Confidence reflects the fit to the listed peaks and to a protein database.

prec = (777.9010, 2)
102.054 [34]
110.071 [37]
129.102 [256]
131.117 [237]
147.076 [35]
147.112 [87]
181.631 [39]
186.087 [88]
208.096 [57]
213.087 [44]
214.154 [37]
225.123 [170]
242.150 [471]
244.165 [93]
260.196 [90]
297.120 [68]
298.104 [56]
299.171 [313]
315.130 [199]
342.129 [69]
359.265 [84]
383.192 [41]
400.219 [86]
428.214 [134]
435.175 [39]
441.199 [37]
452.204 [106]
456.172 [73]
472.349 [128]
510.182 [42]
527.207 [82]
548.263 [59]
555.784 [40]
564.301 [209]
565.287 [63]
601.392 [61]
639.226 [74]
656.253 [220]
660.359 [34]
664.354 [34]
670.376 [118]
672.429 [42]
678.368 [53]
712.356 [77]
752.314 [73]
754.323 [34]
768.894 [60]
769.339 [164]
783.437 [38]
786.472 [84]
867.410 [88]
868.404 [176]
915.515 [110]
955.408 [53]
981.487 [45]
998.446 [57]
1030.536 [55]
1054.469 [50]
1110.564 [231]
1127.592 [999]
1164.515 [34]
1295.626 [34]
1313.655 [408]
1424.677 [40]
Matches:
1. IQGEPDENAEIVLK [confident]
Modifications: none; Formula: C67H111N17O25; Calculated mass: 1553.7937 Da; Error: -4.0 ppm; Bonds covered: 12 of 13; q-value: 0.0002; Measured neutral mass: 1553.787 Da; Specificity: one end was not made by the enzyme
Explained peaks:
- Imm-E, 102.054
- y1-H2O, 129.102
- y1, 147.112
- internal QG, 186.087
- internal PD, 213.087
- a2, 214.154
- b2-NH3, 225.123
- b2, 242.150
- y2, 260.196
- internal QGE-H2O, 297.120
- b3, 299.171
- internal QGE, 315.130
- internal EPD, 342.129
- y3, 359.265
- a4, 400.219
- b4, 428.214
- internal PDEN, 456.172
- y4, 472.349
- internal PDENA, 527.207
- y10-NH3²⁺, 555.784
- y10²⁺, 564.301
- y5, 601.392
- internal PDENAE, 656.253
- y6, 672.429
- y13-H2O²⁺, 712.356
- b7-NH3, 752.314
- prec-H2O²⁺, 768.894
- b7, 769.339
- y7, 786.472
- y8, 915.515
- y9, 1030.536
- y10-NH3, 1110.564
- y10, 1127.592
- y12, 1313.655

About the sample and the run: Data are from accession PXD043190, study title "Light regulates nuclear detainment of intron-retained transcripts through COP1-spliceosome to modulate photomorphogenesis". Taxon: Arabidopsis thaliana. The sample: genotype: DCS2 overexpression (YFP tag); treatment: immunoprecipitation bait DCS2 (YFP tag). The protein sample was treated with trypsin for digestion. Tandem mass spectra were obtained on Orbitrap Fusion by means of HCD fragmentation.